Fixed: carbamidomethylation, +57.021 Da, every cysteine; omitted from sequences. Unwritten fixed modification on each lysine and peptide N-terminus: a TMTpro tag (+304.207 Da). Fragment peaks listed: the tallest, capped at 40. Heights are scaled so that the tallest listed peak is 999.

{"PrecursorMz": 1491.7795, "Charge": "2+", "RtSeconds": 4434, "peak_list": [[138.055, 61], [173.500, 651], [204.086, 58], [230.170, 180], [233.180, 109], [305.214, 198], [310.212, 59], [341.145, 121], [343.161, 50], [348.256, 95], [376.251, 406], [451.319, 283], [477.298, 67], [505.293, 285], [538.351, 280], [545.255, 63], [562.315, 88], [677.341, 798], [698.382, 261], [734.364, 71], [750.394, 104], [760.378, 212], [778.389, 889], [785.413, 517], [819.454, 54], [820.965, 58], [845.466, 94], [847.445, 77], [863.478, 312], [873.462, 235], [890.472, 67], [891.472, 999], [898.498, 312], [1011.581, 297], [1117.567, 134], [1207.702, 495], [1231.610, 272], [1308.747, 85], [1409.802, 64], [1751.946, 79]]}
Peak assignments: 891.472 (b6); 778.389 (b5); 677.341 (b4); 785.413 (y4); 1207.702 (y8); 376.251 (b1); 898.498 (y5); 863.478 (a6); 1011.581 (y6); 505.293 (b2); 451.319 (y1); 538.351 (y2); 1231.610 (b9); 698.382 (y3); 873.462 (b6-H2O); 760.378 (b5-H2O); 305.214 (whole tag); 1117.567 (b8); 341.145 (internal-PEN); 750.394 (a5); 348.256 (a1); 562.315 (b3); 1308.747 (y9); 1751.946 (y14); 477.298 (a2); 1409.802 (y10); 545.255 (internal-PSGTTT); 310.212 (internal-PVL); 343.161 (internal-PSGT)
Best hit: AEGDTLPENPSGTTTPVLLSCSK
Estimated probability: 0.99
Modifications: only the fixed ones; Elemental formula: C115[13C]14H214N28[15N]4O45S; Mass error: -2.3 ppm; Protein: Alsin (Als2, P0C5Y8)

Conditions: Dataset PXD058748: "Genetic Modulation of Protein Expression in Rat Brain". This one is from Rattus norvegicus. Experimental condition: material: whole brain. The proteins underwent trypsin digestion. Fragmentation by HCD; spectra measured on Orbitrap Fusion.